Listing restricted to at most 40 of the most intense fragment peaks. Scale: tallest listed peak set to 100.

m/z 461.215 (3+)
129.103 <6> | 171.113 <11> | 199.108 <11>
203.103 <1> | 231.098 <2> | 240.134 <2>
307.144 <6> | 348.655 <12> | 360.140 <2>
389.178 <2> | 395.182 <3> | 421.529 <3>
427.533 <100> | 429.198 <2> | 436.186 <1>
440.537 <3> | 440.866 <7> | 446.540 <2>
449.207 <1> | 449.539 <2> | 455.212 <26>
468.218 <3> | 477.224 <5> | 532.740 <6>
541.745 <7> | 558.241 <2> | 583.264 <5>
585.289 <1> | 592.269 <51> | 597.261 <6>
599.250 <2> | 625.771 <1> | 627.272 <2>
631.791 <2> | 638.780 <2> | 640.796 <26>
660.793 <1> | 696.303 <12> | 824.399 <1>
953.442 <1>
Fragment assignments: [(307.144, "y2 +C(cam)K"), (436.186, "y3 +E"), (599.250, "y4 +Y"), (696.303, "y5 +P"), (348.655, "y5++"), (824.399, "y6 +K"), (953.442, "y7 +E"), (477.224, "y7++"), (541.745, "y8++ +E"), (592.269, "y9++ +T"), (395.182, "y9+++"), (640.796, "y10++ +P"), (427.533, "y10+++"), (199.108, "b2 +TP"), (429.198, "b4 +TE"), (558.241, "b5 +E"), (129.103, "y1-H2O"), (468.218, "y7-H2O++"), (532.740, "y8-H2O++"), (583.264, "y9-H2O++"), (631.791, "y10-H2O++"), (171.113, "a2"), (455.212, "precursor-H2O+++"), (203.103, "int. TE-CO"), (231.098, "int. TE"), (360.140, "int. TEE"), (585.289, "int. PTEEK")]
Putative IDs:
#1 TPTEEKPYEC(cam)K | 99%
Molecular formula: C59H92N14O22S | Calculated mass: 1380.6231 Da | Matched intensity: 90% | Backbone bonds with an ion: 9 of 10 | Residues the ladder does not order: C10-K11

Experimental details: Fragmentation was done with HCD. Sample: chemically synthesised peptides.